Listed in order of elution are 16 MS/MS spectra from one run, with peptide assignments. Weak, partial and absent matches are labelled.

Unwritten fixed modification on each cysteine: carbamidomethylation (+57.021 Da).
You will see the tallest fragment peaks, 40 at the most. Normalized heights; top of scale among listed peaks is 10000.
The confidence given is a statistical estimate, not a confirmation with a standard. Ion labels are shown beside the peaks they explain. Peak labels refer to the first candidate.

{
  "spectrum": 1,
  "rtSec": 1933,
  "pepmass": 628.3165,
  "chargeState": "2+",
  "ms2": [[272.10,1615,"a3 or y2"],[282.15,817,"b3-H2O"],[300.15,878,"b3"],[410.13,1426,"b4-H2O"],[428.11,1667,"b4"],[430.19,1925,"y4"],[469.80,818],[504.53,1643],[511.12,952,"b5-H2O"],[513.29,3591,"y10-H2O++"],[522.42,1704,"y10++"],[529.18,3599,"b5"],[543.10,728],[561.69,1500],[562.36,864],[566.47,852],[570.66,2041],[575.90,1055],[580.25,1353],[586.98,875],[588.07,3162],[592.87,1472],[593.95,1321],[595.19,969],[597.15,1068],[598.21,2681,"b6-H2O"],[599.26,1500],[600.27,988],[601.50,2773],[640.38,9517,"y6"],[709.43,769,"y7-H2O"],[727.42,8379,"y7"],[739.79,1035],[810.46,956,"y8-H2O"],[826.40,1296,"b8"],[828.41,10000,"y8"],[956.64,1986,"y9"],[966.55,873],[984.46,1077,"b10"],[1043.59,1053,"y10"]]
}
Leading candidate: DPSQTSPLGTPR
Confidence: 99%
Next best: none close
Modifications: none

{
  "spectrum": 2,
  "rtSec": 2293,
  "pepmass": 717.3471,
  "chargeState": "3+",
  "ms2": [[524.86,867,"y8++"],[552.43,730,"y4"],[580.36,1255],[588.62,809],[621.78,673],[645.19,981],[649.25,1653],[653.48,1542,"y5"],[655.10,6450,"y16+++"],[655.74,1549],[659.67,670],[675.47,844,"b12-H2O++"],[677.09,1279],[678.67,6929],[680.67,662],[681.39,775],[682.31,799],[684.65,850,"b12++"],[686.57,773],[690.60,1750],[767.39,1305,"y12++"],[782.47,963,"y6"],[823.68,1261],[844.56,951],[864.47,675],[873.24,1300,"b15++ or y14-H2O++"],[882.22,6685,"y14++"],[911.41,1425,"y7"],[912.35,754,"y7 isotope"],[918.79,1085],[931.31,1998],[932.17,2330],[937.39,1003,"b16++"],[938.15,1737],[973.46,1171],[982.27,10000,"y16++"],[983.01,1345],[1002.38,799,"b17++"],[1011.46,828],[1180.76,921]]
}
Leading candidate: SVTVTQKVEEHEETFEEK at M+1
Confidence: 90%
Next best: none close
Modifications: none

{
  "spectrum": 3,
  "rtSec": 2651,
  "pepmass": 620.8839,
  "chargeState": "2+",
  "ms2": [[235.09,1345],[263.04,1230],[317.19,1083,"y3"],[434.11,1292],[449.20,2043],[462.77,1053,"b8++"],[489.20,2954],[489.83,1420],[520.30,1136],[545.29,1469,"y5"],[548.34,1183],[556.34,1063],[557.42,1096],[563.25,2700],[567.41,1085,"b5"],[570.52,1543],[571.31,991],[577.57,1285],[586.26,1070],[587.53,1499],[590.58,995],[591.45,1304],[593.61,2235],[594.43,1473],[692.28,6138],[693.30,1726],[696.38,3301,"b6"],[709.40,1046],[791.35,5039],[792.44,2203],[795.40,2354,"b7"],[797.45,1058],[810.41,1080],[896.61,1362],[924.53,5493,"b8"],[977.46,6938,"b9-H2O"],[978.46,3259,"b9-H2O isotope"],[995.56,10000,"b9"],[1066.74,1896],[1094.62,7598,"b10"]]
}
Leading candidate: VVLRVEVEAVK
Confidence: 99%
Next best: none close
Modifications: none

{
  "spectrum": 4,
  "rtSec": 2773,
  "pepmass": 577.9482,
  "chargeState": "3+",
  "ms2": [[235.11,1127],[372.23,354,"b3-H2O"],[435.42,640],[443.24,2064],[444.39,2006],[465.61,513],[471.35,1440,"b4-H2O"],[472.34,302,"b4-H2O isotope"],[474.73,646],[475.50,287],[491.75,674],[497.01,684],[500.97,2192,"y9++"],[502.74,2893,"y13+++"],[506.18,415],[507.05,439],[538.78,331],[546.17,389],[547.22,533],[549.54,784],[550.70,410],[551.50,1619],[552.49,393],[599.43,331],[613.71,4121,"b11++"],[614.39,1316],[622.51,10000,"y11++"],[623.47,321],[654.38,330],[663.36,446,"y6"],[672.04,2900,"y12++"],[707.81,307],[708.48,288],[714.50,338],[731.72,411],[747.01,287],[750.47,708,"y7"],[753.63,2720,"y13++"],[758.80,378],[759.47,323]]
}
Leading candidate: EPYVQDIHSVGSLCK
Confidence: 99%
Next best: none close
Modifications: only the fixed ones

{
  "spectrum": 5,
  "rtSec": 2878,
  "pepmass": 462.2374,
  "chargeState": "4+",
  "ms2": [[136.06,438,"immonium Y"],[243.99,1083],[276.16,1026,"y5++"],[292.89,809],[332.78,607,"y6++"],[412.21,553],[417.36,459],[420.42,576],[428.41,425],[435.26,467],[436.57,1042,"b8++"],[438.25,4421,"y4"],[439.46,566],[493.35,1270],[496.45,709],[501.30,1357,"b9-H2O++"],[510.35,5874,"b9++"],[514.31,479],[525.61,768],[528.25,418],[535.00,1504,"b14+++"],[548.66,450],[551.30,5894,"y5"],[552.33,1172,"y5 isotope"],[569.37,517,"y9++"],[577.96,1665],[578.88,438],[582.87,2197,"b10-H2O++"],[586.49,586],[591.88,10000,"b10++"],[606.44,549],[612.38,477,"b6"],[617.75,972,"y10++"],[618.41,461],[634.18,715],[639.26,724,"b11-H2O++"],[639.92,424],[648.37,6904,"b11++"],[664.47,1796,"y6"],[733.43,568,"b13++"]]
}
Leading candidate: SDKHGSPYFYLLGHPK
Confidence: 99%
Next best: none close
Modifications: none

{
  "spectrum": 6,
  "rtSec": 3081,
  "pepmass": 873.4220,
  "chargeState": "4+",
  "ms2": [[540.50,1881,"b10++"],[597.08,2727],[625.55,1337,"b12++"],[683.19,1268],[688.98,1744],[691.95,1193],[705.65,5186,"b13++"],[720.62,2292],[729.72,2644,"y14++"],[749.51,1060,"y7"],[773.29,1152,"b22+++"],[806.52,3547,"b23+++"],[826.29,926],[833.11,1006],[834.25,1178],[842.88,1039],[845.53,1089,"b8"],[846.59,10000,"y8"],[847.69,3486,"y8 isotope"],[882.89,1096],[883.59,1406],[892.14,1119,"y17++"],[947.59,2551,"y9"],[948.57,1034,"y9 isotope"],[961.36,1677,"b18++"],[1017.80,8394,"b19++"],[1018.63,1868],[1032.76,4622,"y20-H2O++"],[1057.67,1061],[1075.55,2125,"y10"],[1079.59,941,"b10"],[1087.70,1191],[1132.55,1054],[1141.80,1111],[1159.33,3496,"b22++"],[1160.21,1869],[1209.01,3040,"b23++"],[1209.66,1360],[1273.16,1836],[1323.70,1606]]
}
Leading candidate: RPPGVHNSAYIGCPSDPDLPADVQTPSSTELGR
Confidence: 90%
Next best: none close
Modifications: only the fixed ones

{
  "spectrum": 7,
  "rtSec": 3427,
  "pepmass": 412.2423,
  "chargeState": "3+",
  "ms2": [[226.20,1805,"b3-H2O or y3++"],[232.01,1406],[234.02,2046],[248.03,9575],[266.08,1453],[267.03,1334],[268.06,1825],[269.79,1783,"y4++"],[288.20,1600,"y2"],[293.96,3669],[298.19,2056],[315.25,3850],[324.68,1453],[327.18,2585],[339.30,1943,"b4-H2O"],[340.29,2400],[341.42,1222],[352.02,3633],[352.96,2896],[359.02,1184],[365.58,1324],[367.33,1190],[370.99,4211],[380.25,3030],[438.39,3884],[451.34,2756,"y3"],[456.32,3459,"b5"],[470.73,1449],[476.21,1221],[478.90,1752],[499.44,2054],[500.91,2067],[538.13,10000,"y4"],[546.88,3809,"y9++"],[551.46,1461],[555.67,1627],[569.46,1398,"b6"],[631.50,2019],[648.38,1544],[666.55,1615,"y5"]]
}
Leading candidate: AATIVIQSYLR
Confidence: 50%
Next best: AATIVLQSYLR (confidence 50%)
Mass alone cannot separate the I and L versions.

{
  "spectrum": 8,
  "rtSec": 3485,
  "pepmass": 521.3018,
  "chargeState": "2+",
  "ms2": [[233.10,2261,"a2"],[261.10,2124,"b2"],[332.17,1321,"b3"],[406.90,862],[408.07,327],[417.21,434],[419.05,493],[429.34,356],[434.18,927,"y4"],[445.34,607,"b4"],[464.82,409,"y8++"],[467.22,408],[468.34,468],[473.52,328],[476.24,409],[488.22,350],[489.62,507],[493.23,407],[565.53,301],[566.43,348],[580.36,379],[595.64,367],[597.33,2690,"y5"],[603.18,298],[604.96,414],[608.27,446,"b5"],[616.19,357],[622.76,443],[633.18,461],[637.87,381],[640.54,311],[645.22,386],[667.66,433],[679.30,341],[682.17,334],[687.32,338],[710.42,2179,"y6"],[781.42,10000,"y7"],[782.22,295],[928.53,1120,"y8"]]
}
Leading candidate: IFALYSSLK
Confidence: 99%
Next best: none close
Modifications: none

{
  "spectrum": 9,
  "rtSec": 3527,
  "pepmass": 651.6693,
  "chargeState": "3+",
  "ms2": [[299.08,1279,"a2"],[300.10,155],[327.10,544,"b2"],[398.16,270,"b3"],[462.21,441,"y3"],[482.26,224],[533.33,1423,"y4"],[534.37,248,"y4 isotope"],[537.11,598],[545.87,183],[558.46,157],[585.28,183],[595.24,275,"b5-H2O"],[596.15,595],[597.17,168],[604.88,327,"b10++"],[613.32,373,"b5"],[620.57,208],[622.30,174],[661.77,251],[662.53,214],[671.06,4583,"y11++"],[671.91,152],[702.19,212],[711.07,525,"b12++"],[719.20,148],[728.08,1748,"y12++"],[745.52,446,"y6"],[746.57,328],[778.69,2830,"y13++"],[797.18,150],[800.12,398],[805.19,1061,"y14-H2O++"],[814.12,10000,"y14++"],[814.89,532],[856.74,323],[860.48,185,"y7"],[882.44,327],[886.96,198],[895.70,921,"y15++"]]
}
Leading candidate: YYATNPNRLDLVATWR
Confidence: 99%
Next best: none close
Modifications: none

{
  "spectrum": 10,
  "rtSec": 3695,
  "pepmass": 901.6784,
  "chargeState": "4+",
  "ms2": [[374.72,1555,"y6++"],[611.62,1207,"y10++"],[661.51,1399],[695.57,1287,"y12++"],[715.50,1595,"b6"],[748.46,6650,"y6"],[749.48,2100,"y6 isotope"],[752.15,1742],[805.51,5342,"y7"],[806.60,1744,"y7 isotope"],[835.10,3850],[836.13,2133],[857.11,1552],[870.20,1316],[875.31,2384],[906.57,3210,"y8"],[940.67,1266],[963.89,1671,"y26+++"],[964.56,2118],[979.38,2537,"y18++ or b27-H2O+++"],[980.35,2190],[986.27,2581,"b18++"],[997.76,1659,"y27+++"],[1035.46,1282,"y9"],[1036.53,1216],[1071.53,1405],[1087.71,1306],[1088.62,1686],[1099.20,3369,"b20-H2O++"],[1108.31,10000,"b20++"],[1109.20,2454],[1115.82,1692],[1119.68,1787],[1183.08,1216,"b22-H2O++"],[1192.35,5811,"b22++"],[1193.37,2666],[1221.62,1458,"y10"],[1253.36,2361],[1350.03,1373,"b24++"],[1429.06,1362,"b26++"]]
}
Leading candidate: LSEFHTPEDSQSCKPLGGPFPAWETGPPELHR
Confidence: 90%
Next best: none close
Modifications: only the fixed ones

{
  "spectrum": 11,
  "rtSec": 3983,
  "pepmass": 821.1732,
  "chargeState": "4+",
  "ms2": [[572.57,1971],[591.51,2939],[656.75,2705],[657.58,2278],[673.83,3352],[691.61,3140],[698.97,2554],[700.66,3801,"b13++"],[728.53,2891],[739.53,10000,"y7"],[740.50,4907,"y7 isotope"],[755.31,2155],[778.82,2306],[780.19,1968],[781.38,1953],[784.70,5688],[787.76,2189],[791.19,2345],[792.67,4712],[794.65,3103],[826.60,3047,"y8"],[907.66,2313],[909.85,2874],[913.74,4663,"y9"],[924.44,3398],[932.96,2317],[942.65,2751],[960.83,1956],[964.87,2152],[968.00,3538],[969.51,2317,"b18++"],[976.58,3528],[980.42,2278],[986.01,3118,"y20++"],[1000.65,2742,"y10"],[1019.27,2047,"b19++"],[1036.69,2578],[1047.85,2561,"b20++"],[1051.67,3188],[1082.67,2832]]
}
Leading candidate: SHPSLSTTNQQMSPIIQSVGSTSSSPALLGIR
Confidence: 90%
Next best: none close
Modifications: none

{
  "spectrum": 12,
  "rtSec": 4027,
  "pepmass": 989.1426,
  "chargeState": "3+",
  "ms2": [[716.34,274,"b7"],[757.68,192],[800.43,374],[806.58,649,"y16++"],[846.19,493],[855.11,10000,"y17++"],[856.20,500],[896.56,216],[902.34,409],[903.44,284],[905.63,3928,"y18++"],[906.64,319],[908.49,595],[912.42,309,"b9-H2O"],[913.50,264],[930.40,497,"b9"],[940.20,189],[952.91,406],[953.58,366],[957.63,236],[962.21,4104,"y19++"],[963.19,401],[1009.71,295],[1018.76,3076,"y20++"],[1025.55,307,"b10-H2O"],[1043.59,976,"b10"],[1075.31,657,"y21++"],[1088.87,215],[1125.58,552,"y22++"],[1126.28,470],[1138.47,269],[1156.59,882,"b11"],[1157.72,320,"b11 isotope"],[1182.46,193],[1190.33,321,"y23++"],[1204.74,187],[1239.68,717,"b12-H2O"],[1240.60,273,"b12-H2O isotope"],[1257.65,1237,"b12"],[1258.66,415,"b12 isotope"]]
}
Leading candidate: GGEPDMETLILTPPPGTAGLDEEGEAGRR
Confidence: 90%
Next best: none close
Modifications: none

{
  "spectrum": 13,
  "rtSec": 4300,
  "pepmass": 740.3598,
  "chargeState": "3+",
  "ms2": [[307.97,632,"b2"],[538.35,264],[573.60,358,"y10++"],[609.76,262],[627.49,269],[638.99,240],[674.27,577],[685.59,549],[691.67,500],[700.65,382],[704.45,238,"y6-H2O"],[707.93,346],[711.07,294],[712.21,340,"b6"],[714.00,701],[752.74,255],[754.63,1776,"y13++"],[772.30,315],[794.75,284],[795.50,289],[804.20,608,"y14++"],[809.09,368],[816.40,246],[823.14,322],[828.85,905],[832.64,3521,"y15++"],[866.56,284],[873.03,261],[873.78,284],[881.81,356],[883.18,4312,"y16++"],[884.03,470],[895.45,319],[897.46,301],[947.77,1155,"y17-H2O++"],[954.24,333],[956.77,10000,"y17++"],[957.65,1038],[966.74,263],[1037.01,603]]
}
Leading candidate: FCFTGVCSDRPGLLFSISR
Confidence: 90%
Next best: none close
Modifications: only the fixed ones

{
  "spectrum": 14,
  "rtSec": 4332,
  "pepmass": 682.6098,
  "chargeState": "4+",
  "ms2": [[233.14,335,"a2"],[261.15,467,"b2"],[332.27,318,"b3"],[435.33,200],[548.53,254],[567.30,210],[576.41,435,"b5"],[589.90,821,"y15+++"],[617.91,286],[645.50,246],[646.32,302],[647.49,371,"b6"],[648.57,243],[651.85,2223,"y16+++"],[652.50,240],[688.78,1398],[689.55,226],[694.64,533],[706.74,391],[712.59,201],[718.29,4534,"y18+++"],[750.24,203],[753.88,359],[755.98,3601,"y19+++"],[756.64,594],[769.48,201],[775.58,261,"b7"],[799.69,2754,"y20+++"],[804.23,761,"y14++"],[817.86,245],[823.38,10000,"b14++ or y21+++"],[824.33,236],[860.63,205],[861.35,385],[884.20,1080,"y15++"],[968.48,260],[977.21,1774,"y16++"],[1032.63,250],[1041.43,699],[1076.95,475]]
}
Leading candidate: FLAMLAQWCTQAHSLTLQNLKPR
Confidence: 99%
Next best: none close
Modifications: only the fixed ones

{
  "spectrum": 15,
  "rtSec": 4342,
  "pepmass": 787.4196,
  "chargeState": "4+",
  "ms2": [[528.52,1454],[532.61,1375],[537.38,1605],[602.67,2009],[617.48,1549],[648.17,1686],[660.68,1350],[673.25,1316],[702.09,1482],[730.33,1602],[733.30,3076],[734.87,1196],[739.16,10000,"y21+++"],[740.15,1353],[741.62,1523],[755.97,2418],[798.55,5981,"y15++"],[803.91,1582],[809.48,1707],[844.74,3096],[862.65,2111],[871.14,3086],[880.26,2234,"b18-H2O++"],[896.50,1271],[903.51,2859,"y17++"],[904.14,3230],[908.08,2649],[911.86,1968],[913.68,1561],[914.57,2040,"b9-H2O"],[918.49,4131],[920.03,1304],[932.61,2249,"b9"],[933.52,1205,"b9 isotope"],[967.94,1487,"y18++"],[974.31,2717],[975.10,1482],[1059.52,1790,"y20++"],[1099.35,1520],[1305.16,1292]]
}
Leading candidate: VLGSVEFSLPPSQPLPAGTSPIHTSLLDMR
Confidence: 60%
Next best: none close

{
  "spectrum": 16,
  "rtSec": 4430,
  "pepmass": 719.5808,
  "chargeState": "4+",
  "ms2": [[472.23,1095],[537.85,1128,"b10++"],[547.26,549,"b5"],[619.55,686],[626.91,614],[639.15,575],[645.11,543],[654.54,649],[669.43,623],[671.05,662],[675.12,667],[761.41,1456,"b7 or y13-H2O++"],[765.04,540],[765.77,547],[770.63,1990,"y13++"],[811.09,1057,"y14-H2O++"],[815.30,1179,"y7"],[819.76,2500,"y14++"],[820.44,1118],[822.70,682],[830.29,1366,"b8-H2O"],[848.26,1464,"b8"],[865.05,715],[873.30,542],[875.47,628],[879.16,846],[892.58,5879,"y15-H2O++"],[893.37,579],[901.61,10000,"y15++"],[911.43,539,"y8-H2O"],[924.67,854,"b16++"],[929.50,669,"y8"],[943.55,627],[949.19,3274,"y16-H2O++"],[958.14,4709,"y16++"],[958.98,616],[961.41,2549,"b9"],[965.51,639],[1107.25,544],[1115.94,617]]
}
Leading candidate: SCEGLVDSLLYVIHTCVNTSDYDSK
Confidence: 99%
Next best: none close
Modifications: only the fixed ones

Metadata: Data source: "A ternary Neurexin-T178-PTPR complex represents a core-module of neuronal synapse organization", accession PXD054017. Species in the dataset: Mus musculus and Rattus norvegicus. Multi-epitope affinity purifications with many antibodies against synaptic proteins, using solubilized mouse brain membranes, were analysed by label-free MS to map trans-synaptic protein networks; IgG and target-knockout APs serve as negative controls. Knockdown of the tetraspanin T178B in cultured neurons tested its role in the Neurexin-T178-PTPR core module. The sample: material: brain membrane fraction; treatment: affinity purification with anti-NRX1A; method: Orbitrap Elite, CID top10. The digestion used trypsin. Fragmentation used: CID. MS2 resolution: low (0.5 m/z tolerance).